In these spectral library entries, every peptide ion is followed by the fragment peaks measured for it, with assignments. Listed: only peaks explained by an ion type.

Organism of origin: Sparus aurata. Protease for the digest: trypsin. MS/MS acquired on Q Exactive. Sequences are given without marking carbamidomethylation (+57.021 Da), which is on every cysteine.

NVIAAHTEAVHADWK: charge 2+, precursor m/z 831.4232
	MZ=129.102|INT=48 [y_1-H2O]
	MZ=130.086|INT=22 [y_1-NH3]
	MZ=147.112|INT=39 [y_1]
	MZ=159.091|INT=14 [Imm-W]
	MZ=186.123|INT=91 [a_2]
	MZ=209.102|INT=11 [internal-AH]
	MZ=214.117|INT=100 [b_2]
	MZ=327.200|INT=42 [b_3]
	MZ=333.190|INT=44 [y_2]
	MZ=398.237|INT=28 [b_4]
	MZ=448.218|INT=11 [y_3]
	MZ=519.254|INT=18 [y_4]
	MZ=597.287|INT=12 [y_10²⁺]
	MZ=656.312|INT=32 [y_5]
	MZ=665.329|INT=14 [b_13²⁺]
	MZ=668.320|INT=11 [y_12²⁺]
	MZ=668.825|INT=12 [y_12²⁺ M+1]
	MZ=724.864|INT=21 [y_13²⁺]
	MZ=822.910|INT=13 [prec-NH3²⁺]
	MZ=1006.523|INT=17 [b_10]
	MZ=1056.503|INT=33 [y_9]
	MZ=1193.562|INT=31 [y_10]
	MZ=1264.600|INT=30 [y_11]
	MZ=1329.642|INT=11 [b_13]
	MZ=1330.645|INT=14 [b_13 M+1]
	MZ=1335.635|INT=30 [y_12]
	MZ=1448.717|INT=14 [y_13]
Probability: 99%